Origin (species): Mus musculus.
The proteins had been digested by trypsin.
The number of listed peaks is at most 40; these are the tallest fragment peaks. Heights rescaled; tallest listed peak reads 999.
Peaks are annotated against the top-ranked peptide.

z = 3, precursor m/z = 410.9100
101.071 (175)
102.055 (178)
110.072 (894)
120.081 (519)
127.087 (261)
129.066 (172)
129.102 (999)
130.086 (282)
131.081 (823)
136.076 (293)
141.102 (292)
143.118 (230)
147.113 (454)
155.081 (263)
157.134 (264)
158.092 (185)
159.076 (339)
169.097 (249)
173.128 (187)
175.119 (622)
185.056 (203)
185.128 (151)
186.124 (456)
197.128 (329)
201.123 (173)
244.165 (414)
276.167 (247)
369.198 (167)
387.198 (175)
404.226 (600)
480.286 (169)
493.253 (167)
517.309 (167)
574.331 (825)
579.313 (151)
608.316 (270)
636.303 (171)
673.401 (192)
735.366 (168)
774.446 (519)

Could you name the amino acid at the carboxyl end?
Arginine, i.e. R.

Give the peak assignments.
101.071: immonium Q, 131.081: a2, 158.092: y1-NH3, 159.076: b2, 175.119: y1, 244.165: a3, 276.167: y2, 387.198: y3-NH3, 404.226: y3, 480.286: y8 2+, 517.309: y4, 574.331: y5, 673.401: y6, 774.446: y7

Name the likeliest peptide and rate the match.
SAIK(+57.02)TVGLQTR (prob. 85%)

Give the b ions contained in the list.
b2.

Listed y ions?
y1, y2, y3, y4, y5, y6, y7 and y8.

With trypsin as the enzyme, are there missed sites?
Missed cleavages: none.